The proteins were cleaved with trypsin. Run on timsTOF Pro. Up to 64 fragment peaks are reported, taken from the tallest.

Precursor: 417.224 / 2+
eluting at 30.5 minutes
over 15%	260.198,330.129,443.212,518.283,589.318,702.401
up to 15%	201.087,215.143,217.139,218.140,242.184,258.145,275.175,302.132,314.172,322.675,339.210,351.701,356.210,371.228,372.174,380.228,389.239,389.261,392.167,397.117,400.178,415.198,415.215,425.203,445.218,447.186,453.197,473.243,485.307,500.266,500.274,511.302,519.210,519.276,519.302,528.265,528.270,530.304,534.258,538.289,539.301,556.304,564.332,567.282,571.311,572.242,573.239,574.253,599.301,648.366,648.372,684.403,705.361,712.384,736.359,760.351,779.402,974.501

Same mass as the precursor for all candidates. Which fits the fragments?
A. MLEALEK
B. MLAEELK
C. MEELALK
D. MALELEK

B fits best.

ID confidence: 0.99
Ion assignments:
  201.087 AE internal
  217.139 a2
  242.184 y2-H2O
  260.198 y2
  314.172 LAE internal
  330.129 AEE internal
  351.701 y6++
  371.228 y3-H2O
  372.174 EEL internal
  389.239 y3
  443.212 LAEE internal
  445.218 b4
  500.274 y4-H2O
  518.283 y4
  571.311 y5-H2O
  574.253 b5
  589.318 y5
  684.403 y6-H2O
  702.401 y6